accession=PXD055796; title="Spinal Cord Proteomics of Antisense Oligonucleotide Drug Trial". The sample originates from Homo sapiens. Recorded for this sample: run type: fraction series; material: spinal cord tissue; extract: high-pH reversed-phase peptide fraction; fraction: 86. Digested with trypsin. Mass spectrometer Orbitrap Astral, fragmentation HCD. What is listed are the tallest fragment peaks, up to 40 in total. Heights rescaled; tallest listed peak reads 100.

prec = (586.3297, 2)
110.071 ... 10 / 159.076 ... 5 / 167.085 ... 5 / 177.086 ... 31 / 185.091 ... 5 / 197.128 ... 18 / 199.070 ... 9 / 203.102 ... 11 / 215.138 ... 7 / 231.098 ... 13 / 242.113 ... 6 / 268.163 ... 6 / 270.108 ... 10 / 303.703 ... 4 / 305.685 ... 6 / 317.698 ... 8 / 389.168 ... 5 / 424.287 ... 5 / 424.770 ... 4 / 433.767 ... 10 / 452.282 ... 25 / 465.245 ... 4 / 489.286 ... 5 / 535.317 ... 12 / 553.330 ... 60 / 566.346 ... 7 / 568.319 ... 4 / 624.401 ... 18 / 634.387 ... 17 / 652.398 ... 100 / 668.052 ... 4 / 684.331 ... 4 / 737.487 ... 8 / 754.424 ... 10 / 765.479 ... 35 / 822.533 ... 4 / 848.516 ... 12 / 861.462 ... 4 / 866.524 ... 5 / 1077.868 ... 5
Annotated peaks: 652.398 [b3], 553.330 [b2], 765.479 [b4], 177.086 [y2], 452.282 [b1], 197.128 [LT-H2O internal], 624.401 [a3], 634.387 [b3-H2O], 231.098 [TE internal], 535.317 [b2-H2O], 848.516 [b5-H2O], 203.102 [TE-CO internal], 737.487 [a4], 215.138 [LT internal], 389.168 [y4-H2O], 159.076 [y2-H2O], 424.287 [a1], 866.524 [b5]
Call: [TMTpro]-FTVLTESA
Chance of being right: 0.99
Theoretical neutral mass: 1170.6457 Da
Precursor mass error: -0.7 ppm
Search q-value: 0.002
Organism: Homo sapiens